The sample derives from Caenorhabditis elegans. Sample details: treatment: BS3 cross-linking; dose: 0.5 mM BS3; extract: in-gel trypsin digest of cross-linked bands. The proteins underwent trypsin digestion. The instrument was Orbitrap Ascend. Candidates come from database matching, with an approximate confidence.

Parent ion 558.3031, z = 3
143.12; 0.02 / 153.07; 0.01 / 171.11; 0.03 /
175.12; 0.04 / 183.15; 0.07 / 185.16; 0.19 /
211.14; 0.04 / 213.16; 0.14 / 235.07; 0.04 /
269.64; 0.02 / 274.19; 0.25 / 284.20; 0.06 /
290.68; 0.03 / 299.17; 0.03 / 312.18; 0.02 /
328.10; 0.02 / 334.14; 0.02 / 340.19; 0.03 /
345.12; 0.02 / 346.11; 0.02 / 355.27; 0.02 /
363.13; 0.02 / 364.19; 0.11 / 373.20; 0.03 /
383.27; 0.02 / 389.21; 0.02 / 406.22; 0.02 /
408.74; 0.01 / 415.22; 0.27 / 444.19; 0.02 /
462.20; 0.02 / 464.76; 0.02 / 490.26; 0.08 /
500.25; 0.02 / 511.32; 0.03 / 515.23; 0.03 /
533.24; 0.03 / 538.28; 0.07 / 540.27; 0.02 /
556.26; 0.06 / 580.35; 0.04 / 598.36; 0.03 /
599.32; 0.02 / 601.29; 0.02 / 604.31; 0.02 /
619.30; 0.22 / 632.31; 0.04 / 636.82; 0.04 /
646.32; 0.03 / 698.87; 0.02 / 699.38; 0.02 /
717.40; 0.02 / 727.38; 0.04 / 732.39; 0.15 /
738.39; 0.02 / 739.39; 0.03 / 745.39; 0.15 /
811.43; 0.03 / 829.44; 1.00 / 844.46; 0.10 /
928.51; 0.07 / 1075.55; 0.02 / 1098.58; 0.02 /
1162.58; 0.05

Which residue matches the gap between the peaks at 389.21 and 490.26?
Between the peaks lies a gap of 101.05, matching threonine (T), for which the residue mass is 101.05.

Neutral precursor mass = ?
1671.887 Da, obtained as 3 × (m/z − 1.00728).

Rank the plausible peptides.
LVAVQSM(ox)VPLETDVR
Reliability: 99%

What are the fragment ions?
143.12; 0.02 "internal VA-28" / 153.07; 0.01 "?" / 171.11; 0.03 "internal VA" /
175.12; 0.04 "y1" / 183.15; 0.07 "internal PL-28" / 185.16; 0.19 "a2" /
211.14; 0.04 "internal PL" / 213.16; 0.14 "b2" / 235.07; 0.04 "internal SM(ox)" /
269.64; 0.02 "?" / 274.19; 0.25 "y2" / 284.20; 0.06 "b3" /
290.68; 0.03 "?" / 299.17; 0.03 "internal AVQ" / 312.18; 0.02 "?" /
328.10; 0.02 "?" / 334.14; 0.02 "internal SM(ox)V" / 340.19; 0.03 "internal PLE" /
345.12; 0.02 "internal QSM(ox)-18" / 346.11; 0.02 "?" / 355.27; 0.02 "a4" /
363.13; 0.02 "internal QSM(ox)" / 364.19; 0.11 "?" / 373.20; 0.03 "?" /
383.27; 0.02 "b4" / 389.21; 0.02 "y3" / 406.22; 0.02 "y7-18^2" /
408.74; 0.01 "?" / 415.22; 0.27 "y7^2" / 444.19; 0.02 "?" /
462.20; 0.02 "internal VQSM(ox)" / 464.76; 0.02 "y8^2" / 490.26; 0.08 "y4" /
500.25; 0.02 "?" / 511.32; 0.03 "b5" / 515.23; 0.03 "?" /
533.24; 0.03 "?" / 538.28; 0.07 "y9^2" / 540.27; 0.02 "?" /
556.26; 0.06 "internal PLETD" / 580.35; 0.04 "b6-18" / 598.36; 0.03 "b6" /
599.32; 0.02 "?" / 601.29; 0.02 "y5-18" / 604.31; 0.02 "?" /
619.30; 0.22 "y5" / 632.31; 0.04 "?" / 636.82; 0.04 "y11-18^2" /
646.32; 0.03 "?" / 698.87; 0.02 "?" / 699.38; 0.02 "?" /
717.40; 0.02 "a7" / 727.38; 0.04 "b7-18" / 732.39; 0.15 "y6" /
738.39; 0.02 "?" / 739.39; 0.03 "?" / 745.39; 0.15 "b7" /
811.43; 0.03 "y7-18" / 829.44; 1.00 "y7" / 844.46; 0.10 "b8" /
928.51; 0.07 "y8" / 1075.55; 0.02 "y9" / 1098.58; 0.02 "y10-64" /
1162.58; 0.05 "y10"

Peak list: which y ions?
y1, y2, y3, y4, y5, y6, y7, y8, y9 and y10.

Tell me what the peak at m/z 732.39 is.
m/z 732.39 is assigned as y6, that is, the last 6 residues (LETDVR), charge 1+.

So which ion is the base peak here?
m/z 829.44 is y7: the last 7 residues (PLETDVR), charge 1+.

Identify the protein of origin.
Condensin complex subunit capg-1 (capg-1, G5EFJ4), residues 292 to 306.